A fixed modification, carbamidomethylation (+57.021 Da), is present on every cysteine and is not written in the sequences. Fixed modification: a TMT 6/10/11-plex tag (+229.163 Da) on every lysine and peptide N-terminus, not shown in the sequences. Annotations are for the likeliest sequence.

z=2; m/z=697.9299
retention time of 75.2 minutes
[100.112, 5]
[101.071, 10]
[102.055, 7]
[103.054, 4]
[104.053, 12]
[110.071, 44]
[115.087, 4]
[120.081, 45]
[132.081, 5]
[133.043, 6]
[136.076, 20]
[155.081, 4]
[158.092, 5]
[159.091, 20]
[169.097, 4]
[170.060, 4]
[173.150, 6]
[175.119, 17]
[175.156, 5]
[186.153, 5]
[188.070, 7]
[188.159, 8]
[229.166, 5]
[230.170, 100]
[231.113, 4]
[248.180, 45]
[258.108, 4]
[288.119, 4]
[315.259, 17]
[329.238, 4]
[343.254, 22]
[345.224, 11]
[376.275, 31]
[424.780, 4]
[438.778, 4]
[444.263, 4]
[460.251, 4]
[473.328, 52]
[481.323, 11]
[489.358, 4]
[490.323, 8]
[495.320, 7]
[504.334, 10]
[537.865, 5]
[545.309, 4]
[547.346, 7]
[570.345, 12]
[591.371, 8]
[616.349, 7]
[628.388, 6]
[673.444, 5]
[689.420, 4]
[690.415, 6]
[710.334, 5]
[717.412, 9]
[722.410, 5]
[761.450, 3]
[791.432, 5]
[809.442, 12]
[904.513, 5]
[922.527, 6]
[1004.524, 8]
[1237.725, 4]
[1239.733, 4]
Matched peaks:
- 376.275: y1 +K
- 473.328: y2 +P
- 673.444: y4 +SI
- 343.254: b1 +I
- 490.323: b2 +F
- 591.371: b3 +T
- 722.410: b4 +M
- 809.442: b5 +S
- 922.527: b6 +I
- 444.263: y6-H2O(2+)
- 791.432: b5-H2O
- 904.513: b6-H2O
- 315.259: a1
- 689.420: precursor-NH3(2+)
- 104.053: immonium M
- 120.081: immonium F
- 230.170: tag ion
What it could be:
1. IFTMSIPK 99%
Chemical formula: C60[13C]8H113N11[15N]2O15S; Bond coverage: 7 of 7; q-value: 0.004; Observed mass: 1393.845 Da; Cleavage: one end was not made by the enzyme; Residues the ladder does not order: none

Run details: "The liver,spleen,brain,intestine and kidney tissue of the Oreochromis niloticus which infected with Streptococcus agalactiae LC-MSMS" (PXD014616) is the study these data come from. organism=Oreochromis niloticus niloticus. Sample details: fraction: 10. Digestion of the proteins employed trypsin. Instrument: Q Exactive (fragmentation by HCD).